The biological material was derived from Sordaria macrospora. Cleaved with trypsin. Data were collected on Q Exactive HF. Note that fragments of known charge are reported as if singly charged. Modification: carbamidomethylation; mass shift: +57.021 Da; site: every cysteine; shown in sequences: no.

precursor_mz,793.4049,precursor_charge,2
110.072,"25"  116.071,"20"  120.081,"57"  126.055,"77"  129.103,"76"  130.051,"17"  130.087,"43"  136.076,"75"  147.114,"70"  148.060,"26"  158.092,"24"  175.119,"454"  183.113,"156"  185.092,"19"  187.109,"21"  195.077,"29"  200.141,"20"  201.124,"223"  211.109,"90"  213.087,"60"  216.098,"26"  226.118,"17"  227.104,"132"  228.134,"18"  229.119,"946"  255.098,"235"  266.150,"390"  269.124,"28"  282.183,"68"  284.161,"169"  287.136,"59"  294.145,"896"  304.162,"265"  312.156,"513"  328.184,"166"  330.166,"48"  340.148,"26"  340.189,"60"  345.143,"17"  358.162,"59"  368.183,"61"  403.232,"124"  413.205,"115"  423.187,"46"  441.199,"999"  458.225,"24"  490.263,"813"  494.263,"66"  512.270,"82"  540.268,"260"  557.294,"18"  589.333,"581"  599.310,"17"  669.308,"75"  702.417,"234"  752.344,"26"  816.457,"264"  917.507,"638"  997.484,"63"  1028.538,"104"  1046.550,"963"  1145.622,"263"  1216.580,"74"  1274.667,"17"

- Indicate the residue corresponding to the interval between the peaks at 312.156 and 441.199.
  Spacing 129.043 -> glutamate (E), residue mass 129.043.

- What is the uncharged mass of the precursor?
  1584.795 Da, from (m/z − 1.00728) × 2.

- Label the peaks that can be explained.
  b4: 441.199
y9: 1046.550
int. VE: 229.119
b3-H2O: 294.145
y4: 490.263
y8: 917.507
y5: 589.333
b3: 312.156
y1: 175.119
y2: 304.162
y7: 816.457
y10: 1145.622
b5: 540.268
y6: 702.417
int. TV: 201.124
a3: 284.161
int. TV-H2O: 183.113
y3: 403.232
a4: 413.205
y9-H2O: 1028.538
int. VE-H2O: 211.109
a5: 512.270
b6: 669.308
b9: 997.484
b2: 213.087
y2-NH3: 287.136
int. EVE: 358.162
int. TVE: 330.166
b4-H2O: 423.187
b2-H2O: 195.077
int. EVE-H2O: 340.148
int. TN: 216.098
b7-H2O: 752.344
int. ETNI: 458.225
y1-NH3: 158.092
int. VS: 187.109
int. NI-CO: 200.141
a2: 185.092
int. NI: 228.134
y11: 1274.667
int. ETN: 345.143

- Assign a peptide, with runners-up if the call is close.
  [Gln->pyro-Glu]-QTVEVETNIVSVER (0.99)

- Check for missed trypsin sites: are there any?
  None present.